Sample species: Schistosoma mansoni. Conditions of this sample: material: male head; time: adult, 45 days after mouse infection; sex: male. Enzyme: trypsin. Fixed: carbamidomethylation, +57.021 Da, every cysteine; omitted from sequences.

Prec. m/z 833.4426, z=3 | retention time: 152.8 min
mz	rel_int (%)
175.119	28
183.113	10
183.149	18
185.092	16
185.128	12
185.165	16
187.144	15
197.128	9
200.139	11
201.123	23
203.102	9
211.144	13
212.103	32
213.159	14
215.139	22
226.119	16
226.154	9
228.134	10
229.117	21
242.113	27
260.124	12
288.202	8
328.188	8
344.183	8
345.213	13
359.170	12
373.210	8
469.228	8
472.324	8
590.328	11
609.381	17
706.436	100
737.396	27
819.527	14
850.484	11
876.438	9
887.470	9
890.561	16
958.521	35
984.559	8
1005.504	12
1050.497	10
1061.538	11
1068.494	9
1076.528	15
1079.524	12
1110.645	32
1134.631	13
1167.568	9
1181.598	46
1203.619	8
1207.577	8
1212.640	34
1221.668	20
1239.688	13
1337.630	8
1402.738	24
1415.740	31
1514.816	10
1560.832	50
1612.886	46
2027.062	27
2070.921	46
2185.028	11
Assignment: IPNFPQTSVVGHSGNLIFGTLSGR - 0.90
Modified residues: none | Formula: C112H176N32O33 | Theoretical neutral mass: 2497.3078 Da | Precursor error: -0.7 ppm | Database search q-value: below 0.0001
Interpreted peaks: y1 at 175.119 | y6 at 590.328 | y7 at 737.396 | y8 at 850.484 | y11 at 1134.631 | y12 at 1221.668 | y14 at 1415.740 | y15 at 1514.816 | y20 at 2027.062 | b2 at 211.144 | a2 at 183.149